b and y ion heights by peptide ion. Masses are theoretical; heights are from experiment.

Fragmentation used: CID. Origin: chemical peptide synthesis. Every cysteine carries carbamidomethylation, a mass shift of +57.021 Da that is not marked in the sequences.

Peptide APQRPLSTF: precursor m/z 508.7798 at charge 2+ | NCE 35
166.086 / 12 [y1]
169.097 / 3 [b2]
227.132 / 1 [b4^2+]
267.134 / 23 [y2]
275.658 / 1 [b5^2+]
297.156 / 2 [b3]
332.200 / 2 [b6^2+]
354.166 / 6 [y3]
360.706 / 1 [y6^2+]
375.716 / 3 [b7^2+]
424.735 / 8 [y7^2+]
426.240 / 83 [b8^2+]
453.257 / 34 [b4]
467.250 / 1 [y4]
473.261 / 100 [y8^2+]
550.310 / 1 [b5]
564.303 / 31 [y5]
663.394 / 36 [b6]
720.404 / 19 [y6]
750.426 / 31 [b7]
848.462 / 19 [y7]
851.473 / 20 [b8]
945.515 / 1 [y8]

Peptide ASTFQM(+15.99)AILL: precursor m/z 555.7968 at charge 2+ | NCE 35
245.186 / 57 [y2]
260.124 / 2 [b3]
358.270 / 19 [y3]
407.193 / 9 [b4]
429.307 / 6 [y4]
535.251 / 7 [b5]
576.343 / 5 [y5]
682.286 / 9 [b6]
704.401 / 3 [y6]
753.324 / 6 [b7]
851.470 / 2 [y7]
866.408 / 100 [b8]
952.517 / 1 [y8]
979.492 / 21 [b9]

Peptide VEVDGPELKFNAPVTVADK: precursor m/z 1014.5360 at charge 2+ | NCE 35
328.187 / 1 [b3]
333.177 / 6 [y3]
432.245 / 3 [y4]
443.214 / 1 [b4]
484.258 / 1 [b9^2+]
500.235 / 1 [b5]
531.285 / 1 [y10^2+]
533.293 / 8 [y5]
557.793 / 1 [b10^2+]
595.332 / 3 [y11^2+]
597.288 / 1 [b6]
614.814 / 1 [b11^2+]
632.361 / 2 [y6]
650.333 / 1 [b12^2+]
651.874 / 6 [y12^2+]
716.396 / 2 [y13^2+]
726.330 / 4 [b7]
729.414 / 25 [y7]
748.393 / 1 [b14^2+]
764.922 / 6 [y14^2+]
793.433 / 100 [y15^2+]
798.917 / 2 [b15^2+]
800.451 / 15 [y8]
839.415 / 13 [b8]
848.451 / 3 [b16^2+]
850.946 / 12 [y16^2+]
883.970 / 3 [b17^2+]
900.481 / 29 [y17^2+]
914.494 / 16 [y9]
941.483 / 7 [b18^2+]
965.002 / 5 [y18^2+]
967.509 / 5 [b9]
1061.563 / 45 [y10]
1114.578 / 7 [b10]
1189.658 / 29 [y11]
1228.621 / 8 [b11]
1299.658 / 23 [b12]
1302.742 / 16 [y12]
1431.784 / 2 [y13]
1495.779 / 11 [b14]
1528.837 / 6 [y14]
1585.858 / 7 [y15]
1596.827 / 4 [b15]
1695.895 / 9 [b16]
1700.885 / 2 [y16]
1766.932 / 4 [b17]
1799.954 / 1 [y17]
1881.959 / 6 [b18]
1928.996 / 1 [y18]

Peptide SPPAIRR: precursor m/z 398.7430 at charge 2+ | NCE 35
175.119 / 44 [y1]
185.092 / 100 [b2]
258.174 / 2 [y4^2+]
282.145 / 36 [b3]
306.701 / 50 [y5^2+]
331.220 / 6 [y2]
353.182 / 26 [b4]
355.227 / 71 [y6^2+]
444.304 / 5 [y3]
466.266 / 4 [b5]
515.341 / 13 [y4]
612.394 / 56 [y5]
622.367 / 31 [b6]
709.447 / 1 [y6]

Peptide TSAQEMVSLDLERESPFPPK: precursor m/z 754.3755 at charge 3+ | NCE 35
244.166 / 2 [y2]
260.124 / 1 [b3]
341.218 / 5 [y3]
388.183 / 3 [b4]
401.211 / 2 [y7^2+]
479.261 / 4 [y8^2+]
488.287 / 1 [y4]
517.225 / 6 [b5]
585.340 / 3 [y5]
600.325 / 10 [y10^2+]
648.266 / 12 [b6]
657.838 / 13 [y11^2+]
672.372 / 7 [y6]
714.380 / 15 [y12^2+]
747.334 / 4 [b7]
757.896 / 3 [y13^2+]
795.377 / 8 [b14^2+]
801.414 / 2 [y7]
807.430 / 44 [y14^2+]
834.366 / 1 [b8]
872.951 / 67 [y15^2+]
937.472 / 100 [y16^2+]
947.450 / 7 [b9]
957.515 / 2 [y8]
960.954 / 5 [b17^2+]
1001.501 / 52 [y17^2+]
1009.480 / 3 [b18^2+]
1037.020 / 94 [y18^2+]
1058.007 / 6 [b19^2+]
1062.477 / 4 [b10]
1080.536 / 11 [y19^2+]
1086.558 / 2 [y9]
1175.561 / 4 [b11]
1304.604 / 1 [b12]